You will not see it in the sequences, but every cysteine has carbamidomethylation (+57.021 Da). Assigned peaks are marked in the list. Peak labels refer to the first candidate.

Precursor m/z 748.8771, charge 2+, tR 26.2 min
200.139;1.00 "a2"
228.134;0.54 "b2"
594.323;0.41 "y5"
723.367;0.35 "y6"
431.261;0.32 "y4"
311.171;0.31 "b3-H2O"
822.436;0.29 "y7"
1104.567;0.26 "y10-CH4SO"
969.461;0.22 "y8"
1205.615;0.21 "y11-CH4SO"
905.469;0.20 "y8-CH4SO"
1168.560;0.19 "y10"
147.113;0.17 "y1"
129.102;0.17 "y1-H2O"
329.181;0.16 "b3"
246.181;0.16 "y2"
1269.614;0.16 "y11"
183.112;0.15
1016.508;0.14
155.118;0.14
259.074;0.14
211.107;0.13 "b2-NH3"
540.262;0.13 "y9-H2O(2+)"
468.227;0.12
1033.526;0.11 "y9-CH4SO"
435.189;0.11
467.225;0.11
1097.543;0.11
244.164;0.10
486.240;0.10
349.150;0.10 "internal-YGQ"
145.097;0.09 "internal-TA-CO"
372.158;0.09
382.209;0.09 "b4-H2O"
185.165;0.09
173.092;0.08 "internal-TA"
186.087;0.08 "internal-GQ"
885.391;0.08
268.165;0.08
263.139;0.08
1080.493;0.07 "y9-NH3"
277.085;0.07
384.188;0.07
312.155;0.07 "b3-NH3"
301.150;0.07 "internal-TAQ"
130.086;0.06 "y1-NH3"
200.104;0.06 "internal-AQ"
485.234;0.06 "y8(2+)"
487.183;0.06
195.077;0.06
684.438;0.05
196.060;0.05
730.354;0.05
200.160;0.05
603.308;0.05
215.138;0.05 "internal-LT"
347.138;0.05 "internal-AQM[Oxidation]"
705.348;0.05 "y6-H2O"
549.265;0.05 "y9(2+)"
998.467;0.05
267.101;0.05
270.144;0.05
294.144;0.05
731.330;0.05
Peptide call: NLTAQM[Oxidation]VEYGQVK
Reliability: near certain
Modified residues: oxidation on M6
Formula: C64H105N17O22S
Calculated monoisotopic mass: 1495.7341 Da
Precursor mass error: +3.7 ppm
Matched intensity: 73%
Bond coverage: 10 of 12
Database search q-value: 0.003
Precursor neutral mass: 1495.740 Da
Order not shown by the fragments: N1-L2, G10-Q11

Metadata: Digestion protease: trypsin. Fragmentation by HCD; spectra measured on Q Exactive.